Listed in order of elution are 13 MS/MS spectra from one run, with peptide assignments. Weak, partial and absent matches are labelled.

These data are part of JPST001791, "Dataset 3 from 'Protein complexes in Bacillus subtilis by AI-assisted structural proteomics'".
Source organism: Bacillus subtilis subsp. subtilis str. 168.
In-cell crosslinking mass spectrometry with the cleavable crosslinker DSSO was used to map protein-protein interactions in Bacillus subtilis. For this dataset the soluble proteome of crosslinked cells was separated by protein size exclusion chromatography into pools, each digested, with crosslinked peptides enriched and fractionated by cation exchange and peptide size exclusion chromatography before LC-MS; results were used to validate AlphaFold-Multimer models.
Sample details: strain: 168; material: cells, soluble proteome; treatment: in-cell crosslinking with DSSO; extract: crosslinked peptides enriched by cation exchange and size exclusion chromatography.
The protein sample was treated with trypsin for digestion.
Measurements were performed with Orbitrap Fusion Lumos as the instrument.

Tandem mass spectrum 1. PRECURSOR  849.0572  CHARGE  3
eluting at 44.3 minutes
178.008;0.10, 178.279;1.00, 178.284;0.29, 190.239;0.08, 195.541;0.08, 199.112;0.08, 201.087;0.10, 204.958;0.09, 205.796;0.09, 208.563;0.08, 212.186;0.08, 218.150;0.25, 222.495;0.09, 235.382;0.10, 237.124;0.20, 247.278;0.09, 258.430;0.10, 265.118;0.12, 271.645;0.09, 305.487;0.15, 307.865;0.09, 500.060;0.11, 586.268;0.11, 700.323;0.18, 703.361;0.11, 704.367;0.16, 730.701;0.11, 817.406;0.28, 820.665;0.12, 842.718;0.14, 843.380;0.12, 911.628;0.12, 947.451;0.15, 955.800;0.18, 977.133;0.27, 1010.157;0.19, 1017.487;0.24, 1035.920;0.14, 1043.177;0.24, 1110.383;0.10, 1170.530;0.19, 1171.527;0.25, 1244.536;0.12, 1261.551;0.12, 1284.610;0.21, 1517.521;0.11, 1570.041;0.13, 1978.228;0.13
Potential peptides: no confident match

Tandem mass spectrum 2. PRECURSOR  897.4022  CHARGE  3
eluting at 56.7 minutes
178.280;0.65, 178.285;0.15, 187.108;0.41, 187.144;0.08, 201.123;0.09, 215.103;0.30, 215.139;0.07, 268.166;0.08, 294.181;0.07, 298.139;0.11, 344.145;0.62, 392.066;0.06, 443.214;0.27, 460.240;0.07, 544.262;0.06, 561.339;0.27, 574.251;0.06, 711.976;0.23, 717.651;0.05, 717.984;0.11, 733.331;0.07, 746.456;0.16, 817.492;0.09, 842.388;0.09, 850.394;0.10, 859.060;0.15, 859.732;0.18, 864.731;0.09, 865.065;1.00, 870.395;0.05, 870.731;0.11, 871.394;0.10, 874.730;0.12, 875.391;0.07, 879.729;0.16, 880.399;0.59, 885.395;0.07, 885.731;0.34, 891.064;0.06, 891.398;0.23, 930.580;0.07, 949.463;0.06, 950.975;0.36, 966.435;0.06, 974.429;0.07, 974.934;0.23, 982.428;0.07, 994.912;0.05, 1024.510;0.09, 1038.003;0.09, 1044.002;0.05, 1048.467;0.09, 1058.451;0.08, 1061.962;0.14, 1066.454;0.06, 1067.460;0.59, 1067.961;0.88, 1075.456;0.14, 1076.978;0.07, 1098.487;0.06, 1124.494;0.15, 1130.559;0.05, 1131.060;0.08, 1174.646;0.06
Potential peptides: unassigned

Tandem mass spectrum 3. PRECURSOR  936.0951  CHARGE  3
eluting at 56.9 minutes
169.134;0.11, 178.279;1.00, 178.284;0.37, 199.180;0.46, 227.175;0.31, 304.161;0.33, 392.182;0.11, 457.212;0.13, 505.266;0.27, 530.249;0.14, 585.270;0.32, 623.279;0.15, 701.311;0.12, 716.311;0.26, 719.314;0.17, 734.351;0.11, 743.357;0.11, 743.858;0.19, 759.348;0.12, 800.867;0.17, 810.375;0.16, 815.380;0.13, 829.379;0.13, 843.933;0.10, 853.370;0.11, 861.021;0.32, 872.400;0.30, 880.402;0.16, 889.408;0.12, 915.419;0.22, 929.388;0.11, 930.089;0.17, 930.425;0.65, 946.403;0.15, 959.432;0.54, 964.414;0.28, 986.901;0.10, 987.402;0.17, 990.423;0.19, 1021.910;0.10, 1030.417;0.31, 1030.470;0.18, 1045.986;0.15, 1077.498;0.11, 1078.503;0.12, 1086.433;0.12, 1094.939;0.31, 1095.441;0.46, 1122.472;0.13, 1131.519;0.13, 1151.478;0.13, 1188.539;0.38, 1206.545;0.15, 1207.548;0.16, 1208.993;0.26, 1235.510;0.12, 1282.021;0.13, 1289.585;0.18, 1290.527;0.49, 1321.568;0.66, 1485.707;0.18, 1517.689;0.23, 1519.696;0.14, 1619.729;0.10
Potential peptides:
#1 HFSSPYSGTIEDPVTGTASGVMGAYM[Oxidation]K - secure
Peak identities: 457.212 is y3; 530.249 is b10-H2O²⁺; 585.270 is y5; 701.311 is b6-H2O; 716.311 is y6; 719.314 is b6; 734.351 is y15-H2O²⁺; 743.357 is y15²⁺; 743.858 is y15²⁺+i; 759.348 is b14²⁺; 800.867 is y16²⁺; 815.380 is y7; 829.379 is b16-H2O²⁺; 872.400 is y8; 915.419 is b18-H2O²⁺; 930.089 is prec-H2O³⁺; 930.425 is prec-NH3³⁺; 946.403 is b9-H2O; 959.432 is y9; 964.414 is b9; 1030.470 is y10; 1045.986 is b21²⁺; 1077.498 is b10; 1078.503 is b10+i; 1131.519 is y11; 1188.539 is y12; 1206.545 is b11; 1207.548 is b11+i; 1289.585 is y13; 1321.568 is b12; 1485.707 is y15; 1517.689 is b14

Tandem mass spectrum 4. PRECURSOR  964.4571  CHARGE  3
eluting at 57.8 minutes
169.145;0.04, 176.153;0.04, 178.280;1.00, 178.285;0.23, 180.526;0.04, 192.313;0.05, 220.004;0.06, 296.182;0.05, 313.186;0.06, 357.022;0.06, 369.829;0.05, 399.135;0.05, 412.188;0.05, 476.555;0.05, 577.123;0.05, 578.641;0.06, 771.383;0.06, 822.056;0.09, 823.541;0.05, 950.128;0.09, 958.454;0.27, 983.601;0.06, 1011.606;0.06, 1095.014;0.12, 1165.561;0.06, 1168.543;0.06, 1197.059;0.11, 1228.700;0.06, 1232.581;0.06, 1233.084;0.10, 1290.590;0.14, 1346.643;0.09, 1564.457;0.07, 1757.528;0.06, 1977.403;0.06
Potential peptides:
#1 QAIDAGFSSVMIDGSHQPIDENIAM[Oxidation]TK - uncertain
#2 QAIDAGFSSVM[Oxidation]IDGSHQPIDENIAMTK - outside chance
Peak identities under the best match: 313.186 is b3; 958.454 is y17²⁺; 1095.014 is y20²⁺; 1168.543 is y21²⁺; 1197.059 is y22²⁺; 1232.581 is y23²⁺; 1233.084 is y23²⁺+i; 1346.643 is y25²⁺

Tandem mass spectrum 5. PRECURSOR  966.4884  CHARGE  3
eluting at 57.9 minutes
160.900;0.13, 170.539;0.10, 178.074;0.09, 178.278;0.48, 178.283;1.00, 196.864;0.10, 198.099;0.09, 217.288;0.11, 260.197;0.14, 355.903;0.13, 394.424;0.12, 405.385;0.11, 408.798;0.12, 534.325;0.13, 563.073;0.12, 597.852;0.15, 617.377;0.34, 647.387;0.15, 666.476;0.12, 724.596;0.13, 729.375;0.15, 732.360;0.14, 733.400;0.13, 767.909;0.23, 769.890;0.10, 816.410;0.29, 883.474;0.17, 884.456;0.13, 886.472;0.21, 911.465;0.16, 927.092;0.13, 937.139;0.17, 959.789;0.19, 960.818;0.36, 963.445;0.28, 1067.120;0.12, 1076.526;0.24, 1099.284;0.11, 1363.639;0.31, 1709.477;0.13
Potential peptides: not identified

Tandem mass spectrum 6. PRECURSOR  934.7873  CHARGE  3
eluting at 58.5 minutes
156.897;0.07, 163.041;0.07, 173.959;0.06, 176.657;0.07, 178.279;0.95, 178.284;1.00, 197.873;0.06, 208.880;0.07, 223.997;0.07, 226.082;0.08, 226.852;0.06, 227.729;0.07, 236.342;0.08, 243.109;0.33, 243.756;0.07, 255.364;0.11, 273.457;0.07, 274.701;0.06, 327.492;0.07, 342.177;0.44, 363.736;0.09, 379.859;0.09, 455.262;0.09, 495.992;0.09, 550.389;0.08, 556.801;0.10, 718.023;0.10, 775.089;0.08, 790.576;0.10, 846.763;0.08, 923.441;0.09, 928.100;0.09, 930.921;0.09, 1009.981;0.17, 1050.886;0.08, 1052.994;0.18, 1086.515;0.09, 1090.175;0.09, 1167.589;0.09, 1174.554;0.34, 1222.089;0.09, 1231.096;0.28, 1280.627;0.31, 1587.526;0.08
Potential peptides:
#1 NQVLSGVSFQLM[Oxidation]PGEVHALM[Oxidation]GENGAGK - uncertain
Peak identities: 226.082 is b2-NH3; 243.109 is b2; 342.177 is b3; 455.262 is b4; 1052.994 is y20²⁺; 1174.554 is y23²⁺; 1222.089 is y24-H2O²⁺; 1231.096 is y24²⁺; 1280.627 is y25²⁺

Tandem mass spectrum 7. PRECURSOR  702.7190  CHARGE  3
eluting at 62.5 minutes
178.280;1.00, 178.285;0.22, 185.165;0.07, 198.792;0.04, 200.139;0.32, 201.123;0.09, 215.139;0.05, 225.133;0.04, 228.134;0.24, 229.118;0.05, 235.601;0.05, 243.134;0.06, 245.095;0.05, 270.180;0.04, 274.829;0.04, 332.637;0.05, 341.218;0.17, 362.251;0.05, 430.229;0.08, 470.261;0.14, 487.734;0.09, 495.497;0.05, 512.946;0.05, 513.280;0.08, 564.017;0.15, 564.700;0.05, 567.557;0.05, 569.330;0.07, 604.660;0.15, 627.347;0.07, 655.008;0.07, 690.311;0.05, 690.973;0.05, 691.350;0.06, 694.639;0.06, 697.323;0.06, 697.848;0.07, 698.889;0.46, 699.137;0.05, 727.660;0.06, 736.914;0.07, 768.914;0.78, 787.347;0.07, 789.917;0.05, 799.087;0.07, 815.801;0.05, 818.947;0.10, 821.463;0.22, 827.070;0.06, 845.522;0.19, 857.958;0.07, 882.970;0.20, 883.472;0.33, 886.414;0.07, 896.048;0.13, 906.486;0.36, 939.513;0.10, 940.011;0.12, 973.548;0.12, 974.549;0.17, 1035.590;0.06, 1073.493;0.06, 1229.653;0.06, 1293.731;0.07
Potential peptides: no peptide assigned

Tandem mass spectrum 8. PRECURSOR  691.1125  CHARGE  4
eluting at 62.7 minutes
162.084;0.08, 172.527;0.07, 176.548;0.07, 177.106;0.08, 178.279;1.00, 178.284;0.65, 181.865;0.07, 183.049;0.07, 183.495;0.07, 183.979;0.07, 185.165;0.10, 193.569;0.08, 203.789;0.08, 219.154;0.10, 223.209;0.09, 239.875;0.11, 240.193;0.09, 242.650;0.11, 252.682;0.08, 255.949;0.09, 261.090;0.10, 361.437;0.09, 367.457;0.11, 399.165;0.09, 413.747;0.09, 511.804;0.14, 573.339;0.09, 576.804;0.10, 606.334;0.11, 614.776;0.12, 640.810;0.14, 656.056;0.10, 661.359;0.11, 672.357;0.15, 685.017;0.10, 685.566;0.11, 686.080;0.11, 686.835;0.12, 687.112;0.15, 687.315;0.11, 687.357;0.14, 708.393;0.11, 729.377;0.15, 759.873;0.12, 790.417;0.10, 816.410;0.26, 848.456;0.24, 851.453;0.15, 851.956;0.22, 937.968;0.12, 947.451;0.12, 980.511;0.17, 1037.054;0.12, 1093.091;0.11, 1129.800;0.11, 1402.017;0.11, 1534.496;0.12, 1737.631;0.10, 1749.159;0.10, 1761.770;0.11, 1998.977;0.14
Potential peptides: unassigned

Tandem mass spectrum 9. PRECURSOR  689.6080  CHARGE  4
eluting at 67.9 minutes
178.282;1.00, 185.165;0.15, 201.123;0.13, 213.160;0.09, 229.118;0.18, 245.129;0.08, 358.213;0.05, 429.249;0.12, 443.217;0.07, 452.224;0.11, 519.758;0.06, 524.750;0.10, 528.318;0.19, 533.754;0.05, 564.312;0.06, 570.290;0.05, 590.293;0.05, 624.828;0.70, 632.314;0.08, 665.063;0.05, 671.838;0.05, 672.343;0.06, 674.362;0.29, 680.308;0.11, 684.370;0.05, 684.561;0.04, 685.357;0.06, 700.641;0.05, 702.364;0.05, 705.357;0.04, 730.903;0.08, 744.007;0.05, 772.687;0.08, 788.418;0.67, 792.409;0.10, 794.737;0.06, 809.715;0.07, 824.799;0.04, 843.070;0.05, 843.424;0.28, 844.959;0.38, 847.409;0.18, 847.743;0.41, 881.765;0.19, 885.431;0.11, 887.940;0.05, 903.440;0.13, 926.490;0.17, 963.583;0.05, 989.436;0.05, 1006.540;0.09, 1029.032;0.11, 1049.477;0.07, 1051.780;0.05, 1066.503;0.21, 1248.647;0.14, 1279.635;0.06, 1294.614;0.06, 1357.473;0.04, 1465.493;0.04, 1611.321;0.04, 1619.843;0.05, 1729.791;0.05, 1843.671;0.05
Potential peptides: none found

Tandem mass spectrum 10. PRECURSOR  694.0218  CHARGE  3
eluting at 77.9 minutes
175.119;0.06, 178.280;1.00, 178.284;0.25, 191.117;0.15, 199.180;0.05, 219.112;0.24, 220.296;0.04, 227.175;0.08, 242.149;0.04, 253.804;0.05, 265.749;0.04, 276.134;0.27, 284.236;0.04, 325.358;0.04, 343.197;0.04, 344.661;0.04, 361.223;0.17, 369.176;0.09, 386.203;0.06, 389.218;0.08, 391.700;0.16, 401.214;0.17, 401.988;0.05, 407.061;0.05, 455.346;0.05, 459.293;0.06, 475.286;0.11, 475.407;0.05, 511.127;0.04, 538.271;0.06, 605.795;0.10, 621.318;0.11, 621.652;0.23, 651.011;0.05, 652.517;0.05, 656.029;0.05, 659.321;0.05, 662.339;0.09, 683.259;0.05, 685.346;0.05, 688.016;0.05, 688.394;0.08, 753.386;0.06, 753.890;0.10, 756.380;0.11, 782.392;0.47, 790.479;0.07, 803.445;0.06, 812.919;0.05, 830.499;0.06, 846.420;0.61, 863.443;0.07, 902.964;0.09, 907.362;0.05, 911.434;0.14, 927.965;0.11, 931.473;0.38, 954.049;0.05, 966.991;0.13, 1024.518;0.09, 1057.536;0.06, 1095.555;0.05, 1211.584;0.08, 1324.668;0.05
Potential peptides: not identified

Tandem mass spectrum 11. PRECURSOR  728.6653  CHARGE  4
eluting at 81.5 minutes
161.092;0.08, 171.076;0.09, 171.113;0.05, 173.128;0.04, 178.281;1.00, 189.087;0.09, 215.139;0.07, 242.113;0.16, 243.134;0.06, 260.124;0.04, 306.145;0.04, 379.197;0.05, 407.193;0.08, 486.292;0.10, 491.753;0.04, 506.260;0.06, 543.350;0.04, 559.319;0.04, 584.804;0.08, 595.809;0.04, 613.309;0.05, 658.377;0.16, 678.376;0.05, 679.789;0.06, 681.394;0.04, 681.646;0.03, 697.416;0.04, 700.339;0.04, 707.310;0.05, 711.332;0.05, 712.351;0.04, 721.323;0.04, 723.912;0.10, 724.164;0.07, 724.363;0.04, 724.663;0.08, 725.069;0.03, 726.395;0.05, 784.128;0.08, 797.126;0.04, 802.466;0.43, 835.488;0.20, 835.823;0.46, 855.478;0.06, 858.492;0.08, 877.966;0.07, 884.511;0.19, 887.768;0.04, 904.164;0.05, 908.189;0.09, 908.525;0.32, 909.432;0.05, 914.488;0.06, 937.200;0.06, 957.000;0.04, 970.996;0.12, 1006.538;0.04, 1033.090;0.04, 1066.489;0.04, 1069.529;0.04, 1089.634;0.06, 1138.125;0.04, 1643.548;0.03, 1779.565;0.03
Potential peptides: no reliable match

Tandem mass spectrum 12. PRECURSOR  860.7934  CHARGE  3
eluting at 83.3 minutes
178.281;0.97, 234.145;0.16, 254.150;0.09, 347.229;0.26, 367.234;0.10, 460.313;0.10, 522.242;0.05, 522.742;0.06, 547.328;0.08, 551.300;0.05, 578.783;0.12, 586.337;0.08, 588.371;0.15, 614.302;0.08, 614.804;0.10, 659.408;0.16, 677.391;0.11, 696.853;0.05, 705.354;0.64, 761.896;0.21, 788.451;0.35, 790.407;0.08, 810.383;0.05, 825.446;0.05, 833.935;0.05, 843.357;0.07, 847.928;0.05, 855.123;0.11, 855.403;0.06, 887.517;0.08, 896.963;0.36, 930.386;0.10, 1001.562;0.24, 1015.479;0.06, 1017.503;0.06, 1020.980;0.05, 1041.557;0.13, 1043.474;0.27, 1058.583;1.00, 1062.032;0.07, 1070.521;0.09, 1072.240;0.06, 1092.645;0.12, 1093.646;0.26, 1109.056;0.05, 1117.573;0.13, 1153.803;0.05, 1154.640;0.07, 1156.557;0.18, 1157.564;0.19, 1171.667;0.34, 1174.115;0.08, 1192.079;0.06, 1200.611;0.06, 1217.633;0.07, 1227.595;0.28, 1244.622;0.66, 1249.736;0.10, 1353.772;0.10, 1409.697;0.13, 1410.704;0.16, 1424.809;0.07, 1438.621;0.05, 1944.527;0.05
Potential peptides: unidentified

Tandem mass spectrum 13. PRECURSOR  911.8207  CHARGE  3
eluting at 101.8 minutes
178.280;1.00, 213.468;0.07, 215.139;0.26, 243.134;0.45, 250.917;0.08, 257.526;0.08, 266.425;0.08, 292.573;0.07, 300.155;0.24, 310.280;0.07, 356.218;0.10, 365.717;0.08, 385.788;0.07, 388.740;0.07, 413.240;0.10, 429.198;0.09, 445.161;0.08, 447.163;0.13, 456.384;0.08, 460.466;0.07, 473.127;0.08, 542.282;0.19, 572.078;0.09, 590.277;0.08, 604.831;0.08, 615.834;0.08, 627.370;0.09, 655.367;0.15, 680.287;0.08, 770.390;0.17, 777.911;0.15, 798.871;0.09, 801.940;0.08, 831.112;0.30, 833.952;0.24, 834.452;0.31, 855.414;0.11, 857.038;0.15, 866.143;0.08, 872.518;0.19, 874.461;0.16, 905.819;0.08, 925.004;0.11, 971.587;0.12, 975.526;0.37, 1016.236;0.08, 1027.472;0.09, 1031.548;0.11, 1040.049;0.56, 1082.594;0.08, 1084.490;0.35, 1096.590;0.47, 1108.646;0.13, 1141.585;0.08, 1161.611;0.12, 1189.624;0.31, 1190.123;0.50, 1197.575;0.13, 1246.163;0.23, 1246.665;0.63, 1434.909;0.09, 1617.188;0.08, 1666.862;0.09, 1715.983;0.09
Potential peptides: not identified